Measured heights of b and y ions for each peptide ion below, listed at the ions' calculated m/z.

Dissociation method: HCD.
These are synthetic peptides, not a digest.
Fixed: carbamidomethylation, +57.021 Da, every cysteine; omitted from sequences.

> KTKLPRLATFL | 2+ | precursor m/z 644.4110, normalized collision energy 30
132.102 19 y1
230.150 24 b2
279.170 14 y2
358.245 9 b3
454.806 3 b8++
471.329 15 b4
505.329 9 b9++
529.840 11 y9++
580.364 12 y10++
720.440 2 y6
817.493 100 y7
908.604 5 b8
930.577 39 y8
1058.672 45 y9
1159.720 45 y10

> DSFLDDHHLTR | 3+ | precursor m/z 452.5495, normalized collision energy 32
175.119 68 y1
203.066 19 b2
263.658 10 y4++
276.167 21 y2
332.188 43 y5++
389.251 25 y3
389.701 26 y6++
447.215 55 y7++
503.757 100 y8++
526.310 66 y4
577.291 49 y9++
663.369 29 y5
778.395 15 y6
893.422 37 y7

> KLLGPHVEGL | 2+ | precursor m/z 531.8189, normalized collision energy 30
132.102 27 y1
189.123 27 y2
242.186 26 b2
318.166 18 y3
323.705 48 b6++
355.270 30 b3
373.240 27 b7++
411.229 2 y8++
412.292 9 b4
417.234 10 y4
437.761 100 b8++
466.272 48 b9++
467.771 1 y9++
554.293 14 y5
646.404 47 b6
651.346 26 y6
708.367 62 y7
745.472 50 b7
821.452 100 y8
874.515 16 b8
931.536 7 b9
934.536 49 y9

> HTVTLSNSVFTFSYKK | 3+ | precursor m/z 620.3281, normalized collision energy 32
147.113 33 y1
239.114 37 b2
275.208 27 y2
276.661 4 b5++
320.177 11 b6++
336.689 3 y5++
338.182 14 b3
387.213 5 y6++
420.714 29 b8++
438.271 19 y3
439.230 32 b4
460.747 15 y7++
510.282 3 y8++
525.303 34 y4
552.314 36 b5
639.346 25 b6
672.372 39 y5
711.357 3 b13++
753.389 36 b7
773.419 59 y6
840.421 38 b8
861.459 3 y15++
920.488 100 y7
939.489 11 b9
1019.556 14 y8
1106.588 6 y9
1220.631 3 y10

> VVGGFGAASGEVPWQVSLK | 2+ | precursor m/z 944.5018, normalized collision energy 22
260.197 4 y2
347.229 30 y3
446.297 13 y4
460.255 6 b5
517.277 4 b6
588.314 19 b7
659.351 28 b8
746.383 14 b9
803.405 4 b10
845.433 48 y17++
857.488 100 y7
932.447 19 b11
956.556 25 y8
1031.516 65 b12
1085.599 5 y9
1142.620 35 y10
1229.652 51 y11
1300.690 42 y12
1371.727 6 y13
1428.748 21 y14
1442.706 6 b15
1541.775 17 b16

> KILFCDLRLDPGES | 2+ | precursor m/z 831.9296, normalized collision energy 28
235.092 3 y2
242.186 17 b2
292.114 2 y3
355.270 17 b3
389.167 100 y4
502.339 7 b4
504.194 5 y5
637.850 45 b10++
662.369 3 b5
714.887 8 b12++
773.379 16 y7
777.396 13 b6
779.408 39 b13++
886.463 31 y8
890.480 4 b7
1001.490 11 y9
1046.582 6 b8
1159.666 4 b9
1161.521 29 y10
1274.693 60 b10
1308.589 33 y11
1421.673 35 y12
1534.757 7 y13

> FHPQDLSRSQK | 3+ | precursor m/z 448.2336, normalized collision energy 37
147.113 21 y1
275.171 1 y2
285.135 100 b2
303.172 2 y5++
359.714 11 y6++
362.203 5 y3
417.227 1 y7++
481.257 6 y8++
518.305 4 y4
529.783 20 y9++
605.337 23 y5
625.273 2 b5
718.421 39 y6
833.448 50 y7
961.506 26 y8